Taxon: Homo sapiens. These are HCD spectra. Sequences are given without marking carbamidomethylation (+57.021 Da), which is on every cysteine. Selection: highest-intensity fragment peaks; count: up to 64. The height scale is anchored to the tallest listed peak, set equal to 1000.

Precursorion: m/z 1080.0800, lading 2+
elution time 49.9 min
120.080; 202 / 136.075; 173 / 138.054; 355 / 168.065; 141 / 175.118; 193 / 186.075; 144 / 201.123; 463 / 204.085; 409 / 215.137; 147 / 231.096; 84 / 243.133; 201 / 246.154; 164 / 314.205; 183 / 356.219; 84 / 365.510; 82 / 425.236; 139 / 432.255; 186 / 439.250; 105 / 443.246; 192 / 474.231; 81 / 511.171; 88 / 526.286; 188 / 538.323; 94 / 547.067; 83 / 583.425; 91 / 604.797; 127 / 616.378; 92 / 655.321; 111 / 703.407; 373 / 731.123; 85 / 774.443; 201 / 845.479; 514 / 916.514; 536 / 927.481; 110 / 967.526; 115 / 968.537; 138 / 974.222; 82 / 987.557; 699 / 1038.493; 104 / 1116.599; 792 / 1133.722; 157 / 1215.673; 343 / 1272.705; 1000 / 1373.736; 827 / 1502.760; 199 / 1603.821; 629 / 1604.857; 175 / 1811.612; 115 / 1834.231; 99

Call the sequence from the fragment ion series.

With m/z 1080.0800 and charge 2+, the precursor has a neutral mass of 2158.145 Da.

y ions, from the C-terminus, starting at water plus a proton (19.018):
y1 175.118: +156.100 = R
y2 246.154: +71.036 = A
y4 432.255: +186.101 = a gap that fits S + V (order open)
y6 616.378: +184.123 = a gap that fits A + L/I (order open)
y7 703.407: +87.029 = S
y8 774.443: +71.036 = A
y9 845.479: +71.036 = A
y10 916.514: +71.035 = A
y11 987.557: +71.043 = A
y12 1116.599: +129.042 = E
y13 1215.673: +99.074 = V
y14 1272.705: +57.032 = G
y15 1373.736: +101.031 = T
y16 1502.760: +129.024 = E
y17 1603.821: +101.061 = T
Gap between the last y ion and the whole peptide (MH+): 555.33 = unidentified residues

The b-ion series, read from the N-terminus, with a start of 1.007 (one proton):
b2 201.123: +200.116 = a gap that fits L/I + S, or T + V (order open)
b3 314.205: +113.082 = L/I
b4 443.246: +129.041 = E

Between the cleavages of b 443.246 and y 1603.821, by the precursor mass: 113.09 = L/I

The steps fix [200.116 Da]LELTETGVEAAAAS[184.123 Da][186.101 Da]AR, where a mass stands for residues that they leave open. Leu and Ile weigh the same, so both are written L.

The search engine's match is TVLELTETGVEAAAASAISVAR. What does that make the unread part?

The gap of 200.116 is TV, calculated 200.116.
The gap of 184.123 is AI, calculated 184.121.
The gap of 186.101 is SV, calculated 186.100.
Whole peptide: calculated 2158.148 Da, measured 2158.145.

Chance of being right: 99%
Assigned peaks: y1 at 175.118, b2 at 201.123, int LT at 215.137, int TE at 231.096, int LE at 243.133, y2 at 246.154, b3 at 314.205, int LEL at 356.219, b4-H2O at 425.236, y4 at 432.255, b4 at 443.246, b5-H2O at 538.323, y6 at 616.378, y7 at 703.407, y8 at 774.443, y9 at 845.479, y10 at 916.514, y11 at 987.557, y12 at 1116.599, y13 at 1215.673, y14 at 1272.705, y15 at 1373.736, y16 at 1502.760, y17 at 1603.821